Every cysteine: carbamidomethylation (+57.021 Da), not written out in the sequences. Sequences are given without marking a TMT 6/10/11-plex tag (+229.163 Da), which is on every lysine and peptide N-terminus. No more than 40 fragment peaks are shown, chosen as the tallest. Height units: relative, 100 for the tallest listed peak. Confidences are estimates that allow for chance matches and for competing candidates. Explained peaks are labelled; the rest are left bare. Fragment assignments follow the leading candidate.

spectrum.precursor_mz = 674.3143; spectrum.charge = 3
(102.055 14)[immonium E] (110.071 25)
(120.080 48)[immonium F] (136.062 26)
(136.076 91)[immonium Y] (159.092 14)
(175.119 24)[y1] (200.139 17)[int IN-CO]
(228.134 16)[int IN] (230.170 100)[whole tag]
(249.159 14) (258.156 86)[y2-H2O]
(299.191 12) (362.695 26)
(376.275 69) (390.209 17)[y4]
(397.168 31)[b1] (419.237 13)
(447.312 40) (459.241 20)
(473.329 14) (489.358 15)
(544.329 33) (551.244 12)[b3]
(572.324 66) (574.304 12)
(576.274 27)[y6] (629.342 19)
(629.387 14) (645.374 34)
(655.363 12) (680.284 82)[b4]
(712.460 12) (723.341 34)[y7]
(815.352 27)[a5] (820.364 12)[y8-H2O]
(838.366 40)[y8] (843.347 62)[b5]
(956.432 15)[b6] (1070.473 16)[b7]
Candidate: S(+79.97)PGEYINIDFGEGGTR
Confidence: 0.99
Also possible: none
Molecular formula: C82[13C]4H131N21[15N]O32P
Monoisotopic mass: 2019.9142 Da
Mass error: +3.4 ppm
Bonds covered: 11 of 15
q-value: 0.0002
Neutral mass: 2019.921 Da
Stretches of unproven order: P2-G3, G11-E12, G13-T15

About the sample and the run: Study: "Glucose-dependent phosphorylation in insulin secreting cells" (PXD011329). This sample is of Rattus norvegicus origin. The study asks how glucose stimulation changes protein phosphorylation and kinase activity over time in insulin-secreting rat beta-cells. INS-1E cells were exposed to high glucose (16.7 mM) or kept at low glucose (2.5 mM) for 5, 30 and 60 min. Samples were TMT10plex-multiplexed, so each run holds several conditions, and both phospho-enriched and non-enriched fractions were analysed. Sample details: strain: INS-1E; material: cell lysate; medium: Krebs-Ringer bicarbonate HEPES buffer; extract: TiO2 phosphopeptide-enriched; multiplexed conditions: high glucose 16.7 mM and low glucose 2.5 mM at 5, 30 and 60 min. Proteins were subjected to digestion with trypsin. Which instrument? LTQ Orbitrap Elite.